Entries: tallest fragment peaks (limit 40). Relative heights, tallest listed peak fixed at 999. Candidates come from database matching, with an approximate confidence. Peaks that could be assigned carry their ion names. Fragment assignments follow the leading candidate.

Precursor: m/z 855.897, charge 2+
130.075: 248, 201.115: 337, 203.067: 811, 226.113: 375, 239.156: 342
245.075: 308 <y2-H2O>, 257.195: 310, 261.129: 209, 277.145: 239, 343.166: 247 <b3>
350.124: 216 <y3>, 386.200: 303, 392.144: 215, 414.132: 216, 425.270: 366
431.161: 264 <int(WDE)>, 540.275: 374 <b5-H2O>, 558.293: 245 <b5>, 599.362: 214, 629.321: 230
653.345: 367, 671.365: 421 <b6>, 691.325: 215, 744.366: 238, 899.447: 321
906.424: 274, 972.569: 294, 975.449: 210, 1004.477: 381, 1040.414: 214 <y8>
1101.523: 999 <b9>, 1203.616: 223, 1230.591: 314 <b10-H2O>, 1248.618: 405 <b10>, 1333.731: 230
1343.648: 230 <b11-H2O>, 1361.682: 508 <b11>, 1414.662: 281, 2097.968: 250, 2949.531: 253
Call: DLNKSIWDEFISDE
Est. probability: 90%
Mods: none | Molecular formula: C76H111N17O28 | Bonds covered: 6 of 13 | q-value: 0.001 | Protein match: Claudin domain-containing protein 1 (CLDND1, Q9NY35) | Protein positions: 45-58 | Species: Homo sapiens | Observed mass: 1709.779 Da

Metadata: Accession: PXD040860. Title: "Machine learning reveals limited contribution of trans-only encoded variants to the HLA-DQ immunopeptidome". The biological material was derived from Homo sapiens. Conditions of this sample: run type: fraction series; strain: IHW09063; material: HLA-homozygous B lymphoblastoid cells; medium: RPMI with 15% fetal bovine serum and sodium pyruvate; extract: HLA-DQ-bound peptides (SPVL3 antibody affinity eluate); fraction: RP-HPLC fraction 26. No digest: the peptides were measured without adding a protease. Acquired on TripleTOF 5600.